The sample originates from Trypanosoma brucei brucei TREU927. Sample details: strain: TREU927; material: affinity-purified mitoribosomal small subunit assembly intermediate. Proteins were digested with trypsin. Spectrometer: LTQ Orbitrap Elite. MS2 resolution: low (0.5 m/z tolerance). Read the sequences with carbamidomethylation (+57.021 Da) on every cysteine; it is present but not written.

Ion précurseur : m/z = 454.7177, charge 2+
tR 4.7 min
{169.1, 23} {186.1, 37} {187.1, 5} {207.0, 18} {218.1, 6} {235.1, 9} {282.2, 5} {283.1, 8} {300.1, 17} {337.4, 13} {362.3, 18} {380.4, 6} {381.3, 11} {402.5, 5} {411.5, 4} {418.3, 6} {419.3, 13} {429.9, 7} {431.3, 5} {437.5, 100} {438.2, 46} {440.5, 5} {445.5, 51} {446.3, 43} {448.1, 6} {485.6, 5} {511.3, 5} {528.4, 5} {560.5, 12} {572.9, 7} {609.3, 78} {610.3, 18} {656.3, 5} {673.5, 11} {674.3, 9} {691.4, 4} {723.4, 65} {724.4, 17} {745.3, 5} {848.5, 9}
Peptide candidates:
1) ANNPMYAK - near certain, 99%
PTMs: none | Molecular formula: C39H61N11O12S | Calculated monoisotopic mass: 907.4222 Da | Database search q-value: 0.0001 | Protein's organism: Trypanosoma brucei | Order taken from the database: P4-M5, A7-K8
Peaks accounted for:
- 609.3: y5
- 723.4: y6
- 445.5: precursor-H2O(2+)
- 186.1: b2
- 169.1: b2-NH3
- 362.3: y6(2+)
- 610.3: y5 iso1
- 724.4: y6 iso1
- 300.1: b3
- 419.3: y7(2+)
- 381.3: y3
- 283.1: b3-NH3
- 218.1: y2
- 282.2: b3-H2O
- 511.3: b5-NH3
- 528.4: b5
- 745.3: b7-NH3
- 691.4: b6